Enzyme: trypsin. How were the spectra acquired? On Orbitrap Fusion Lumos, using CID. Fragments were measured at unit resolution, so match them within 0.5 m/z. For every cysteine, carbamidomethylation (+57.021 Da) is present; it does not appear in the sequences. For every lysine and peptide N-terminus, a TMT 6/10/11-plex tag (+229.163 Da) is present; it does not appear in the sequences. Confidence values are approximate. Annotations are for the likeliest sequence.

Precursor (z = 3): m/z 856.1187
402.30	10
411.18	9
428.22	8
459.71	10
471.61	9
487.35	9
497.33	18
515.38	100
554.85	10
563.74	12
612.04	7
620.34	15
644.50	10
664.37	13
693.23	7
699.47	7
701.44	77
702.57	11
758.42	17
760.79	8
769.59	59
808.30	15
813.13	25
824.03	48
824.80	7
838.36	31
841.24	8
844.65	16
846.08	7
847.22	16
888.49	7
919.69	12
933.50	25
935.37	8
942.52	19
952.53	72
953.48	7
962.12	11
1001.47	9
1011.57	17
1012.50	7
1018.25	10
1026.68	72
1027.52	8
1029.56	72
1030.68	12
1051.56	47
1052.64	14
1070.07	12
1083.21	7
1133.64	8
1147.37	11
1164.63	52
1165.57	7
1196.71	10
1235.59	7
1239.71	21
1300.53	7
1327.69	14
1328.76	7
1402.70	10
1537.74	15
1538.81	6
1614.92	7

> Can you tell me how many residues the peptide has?
Number of residues: 22.

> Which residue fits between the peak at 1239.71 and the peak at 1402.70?
The peaks are 162.99 apart, matching tyrosine (Y) with residue mass 163.06.

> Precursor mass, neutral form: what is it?
The value is 2565.334 Da, the product of (m/z − 1.00728) and 3.

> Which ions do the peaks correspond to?
428.22: y4, 644.50: y6, 701.44: y7, 838.36: y8, 952.53: y9, 1051.56: y10, 1164.63: y11, 1327.69: y12, 664.37: y12++, 1537.74: y14, 769.59: y14++, 813.13: y15++, 1083.21: y20++, 1133.64: y21++, 402.30: b2, 699.47: b5, 942.52: b7, 1029.56: b8, 1239.71: b10, 620.34: b10++, 1402.70: b11, 758.42: b12++, 1614.92: b13, 808.30: b13++, 933.50: b15++, 962.12: b16++, 1070.07: b18++, 1147.37: b20++, 1196.71: b21++, 935.37: y9-NH3, 1011.57: b8-H2O, 487.35: a3, 497.33: b3-H2O or y5-H2O, 515.38: b3 or y5, 1026.68: y19++ or b17++, 702.57: y7 iso1, 953.48: y9 iso1, 1030.68: b8 iso1, 1052.64: y10 iso1, 1165.57: y11 iso1, 1328.76: y12 iso1, 1538.81: y14 iso1

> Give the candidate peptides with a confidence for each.
ATIPSNESPLYLVNHGESGPVR
Probability: 0.99